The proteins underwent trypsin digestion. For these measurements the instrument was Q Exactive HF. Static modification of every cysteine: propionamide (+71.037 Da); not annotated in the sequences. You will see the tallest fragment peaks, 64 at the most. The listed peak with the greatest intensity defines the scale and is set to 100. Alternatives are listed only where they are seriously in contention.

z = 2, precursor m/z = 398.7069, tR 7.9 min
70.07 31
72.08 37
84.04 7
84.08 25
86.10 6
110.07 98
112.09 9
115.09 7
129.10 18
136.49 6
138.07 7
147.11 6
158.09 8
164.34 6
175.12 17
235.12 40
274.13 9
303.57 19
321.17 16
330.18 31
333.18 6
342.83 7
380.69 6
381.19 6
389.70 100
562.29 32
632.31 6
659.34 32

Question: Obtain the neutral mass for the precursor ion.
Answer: Subtract 1.00728 from the m/z and multiply the result by 2: 795.399 Da.

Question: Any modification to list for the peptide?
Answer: No, there is none to report.

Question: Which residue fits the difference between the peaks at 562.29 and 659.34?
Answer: Spacing 97.05 -> proline (P), residue mass 97.05.

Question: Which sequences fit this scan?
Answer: HPGTAASR
Confidence: 98%
Also possible: none

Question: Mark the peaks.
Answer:
immonium P: 70.07
immonium H: 110.07
immonium R-NH3: 112.09
y1-NH3: 158.09
y1: 175.12
b2: 235.12
b3-H2O: 274.13
y7-H2O++: 321.17
y7++: 330.18
y3: 333.18
prec-H2O++: 389.70
y6: 562.29
y7: 659.34

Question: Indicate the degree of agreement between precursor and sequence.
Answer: By calculation the m/z is 398.7067, which means an error of +0.6 ppm.